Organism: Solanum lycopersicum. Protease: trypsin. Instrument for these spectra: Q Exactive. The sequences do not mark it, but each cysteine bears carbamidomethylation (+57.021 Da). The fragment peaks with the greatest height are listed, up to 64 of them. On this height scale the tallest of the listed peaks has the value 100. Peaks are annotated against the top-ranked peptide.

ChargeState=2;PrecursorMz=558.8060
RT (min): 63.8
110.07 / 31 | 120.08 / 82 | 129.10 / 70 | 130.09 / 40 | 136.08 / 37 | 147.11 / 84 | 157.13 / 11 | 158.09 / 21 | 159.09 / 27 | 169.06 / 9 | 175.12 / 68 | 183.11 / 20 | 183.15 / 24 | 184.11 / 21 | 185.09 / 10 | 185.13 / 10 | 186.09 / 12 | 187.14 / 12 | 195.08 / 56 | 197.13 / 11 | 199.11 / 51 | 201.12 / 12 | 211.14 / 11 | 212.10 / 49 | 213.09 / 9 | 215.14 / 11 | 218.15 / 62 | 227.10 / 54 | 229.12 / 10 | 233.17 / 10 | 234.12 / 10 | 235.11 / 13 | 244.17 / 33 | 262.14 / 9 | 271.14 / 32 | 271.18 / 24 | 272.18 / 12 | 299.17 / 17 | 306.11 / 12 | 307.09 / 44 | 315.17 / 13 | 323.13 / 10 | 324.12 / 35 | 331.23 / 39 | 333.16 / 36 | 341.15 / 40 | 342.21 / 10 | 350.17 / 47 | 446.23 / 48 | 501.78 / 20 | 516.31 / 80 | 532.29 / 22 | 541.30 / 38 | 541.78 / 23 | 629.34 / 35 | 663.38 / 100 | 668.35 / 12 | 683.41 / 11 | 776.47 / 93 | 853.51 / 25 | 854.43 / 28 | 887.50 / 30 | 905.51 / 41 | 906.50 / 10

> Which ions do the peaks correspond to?
147.11 = y1 | 218.15 = y2 | 331.23 = y3 | 516.31 = y5 | 663.38 = y6 | 776.47 = y7 | 905.51 = y8 | 501.78 = y9^2+ | 212.10 = b2 | 341.15 = b3 | 129.10 = y1-H2O | 130.09 = y1-NH3 | 201.12 = y2-NH3 | 887.50 = y8-H2O | 195.08 = b2-NH3 | 323.13 = b3-H2O | 324.12 = b3-NH3 | 184.11 = a2 | 157.13 = int LA-CO | 158.09 = int GQ-CO | 185.13 = int LA | 186.09 = int GQ | 199.11 = int PE-CO | 227.10 = int PE | 299.17 = int GQL | 333.16 = int FGQ | 120.08 = immonium F

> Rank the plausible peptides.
{"NPELFGQLAK": "high"}